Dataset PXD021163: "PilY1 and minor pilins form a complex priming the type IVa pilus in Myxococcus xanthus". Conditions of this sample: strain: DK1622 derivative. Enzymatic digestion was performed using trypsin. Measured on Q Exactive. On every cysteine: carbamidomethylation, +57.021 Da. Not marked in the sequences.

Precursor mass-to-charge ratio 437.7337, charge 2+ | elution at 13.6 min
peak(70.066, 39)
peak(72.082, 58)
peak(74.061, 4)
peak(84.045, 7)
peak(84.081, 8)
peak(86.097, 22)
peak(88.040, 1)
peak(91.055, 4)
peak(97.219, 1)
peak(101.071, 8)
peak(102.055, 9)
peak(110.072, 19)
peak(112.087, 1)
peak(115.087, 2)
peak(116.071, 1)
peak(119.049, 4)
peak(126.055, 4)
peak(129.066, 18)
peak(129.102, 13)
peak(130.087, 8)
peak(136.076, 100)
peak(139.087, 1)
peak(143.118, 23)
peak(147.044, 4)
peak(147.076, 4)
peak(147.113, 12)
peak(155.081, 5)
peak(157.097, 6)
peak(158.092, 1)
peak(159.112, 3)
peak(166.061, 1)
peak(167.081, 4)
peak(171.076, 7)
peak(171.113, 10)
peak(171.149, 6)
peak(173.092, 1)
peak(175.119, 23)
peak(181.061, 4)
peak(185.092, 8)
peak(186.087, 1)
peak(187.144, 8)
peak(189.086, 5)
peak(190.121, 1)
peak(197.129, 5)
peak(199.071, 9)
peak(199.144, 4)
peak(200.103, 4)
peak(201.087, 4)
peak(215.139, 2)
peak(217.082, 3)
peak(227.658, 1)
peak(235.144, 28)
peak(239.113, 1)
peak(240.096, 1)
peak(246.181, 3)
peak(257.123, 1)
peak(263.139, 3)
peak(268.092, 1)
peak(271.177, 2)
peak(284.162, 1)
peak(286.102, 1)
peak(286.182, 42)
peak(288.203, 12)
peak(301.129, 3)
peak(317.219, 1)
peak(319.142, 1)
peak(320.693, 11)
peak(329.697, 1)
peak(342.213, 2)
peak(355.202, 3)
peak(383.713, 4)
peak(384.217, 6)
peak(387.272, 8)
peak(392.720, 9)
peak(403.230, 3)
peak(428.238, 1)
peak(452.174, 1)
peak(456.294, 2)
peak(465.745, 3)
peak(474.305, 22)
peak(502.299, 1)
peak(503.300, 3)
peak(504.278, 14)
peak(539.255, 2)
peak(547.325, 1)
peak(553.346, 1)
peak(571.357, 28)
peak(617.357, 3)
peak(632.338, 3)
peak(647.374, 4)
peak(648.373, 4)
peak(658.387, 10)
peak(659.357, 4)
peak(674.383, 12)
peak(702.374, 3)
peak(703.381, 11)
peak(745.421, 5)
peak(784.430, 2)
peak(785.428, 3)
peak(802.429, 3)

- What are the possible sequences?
  ESSPSVLR, 0.99

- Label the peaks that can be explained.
  175.119 = y1+; 288.203 = y2+; 387.272 = y3+; 474.305 = y4+; 571.357 = y5+; 286.182 = y5++; 658.387 = y6+; 329.697 = y6++; 745.421 = y7+; 217.082 = b2+; 158.092 = y1-NH3+; 271.177 = y2-NH3+; 456.294 = y4-H2O+; 553.346 = y5-H2O+; 320.693 = y6-H2O++; 199.071 = b2-H2O+; 286.102 = b3-H2O+; 102.055 = a1+; 189.086 = a2+; 284.162 = PSV internal; 70.066 = P immonium; 72.082 = V immonium; 84.045 = E-H2O immonium; 86.097 = L/I immonium; 112.087 = R-NH3 immonium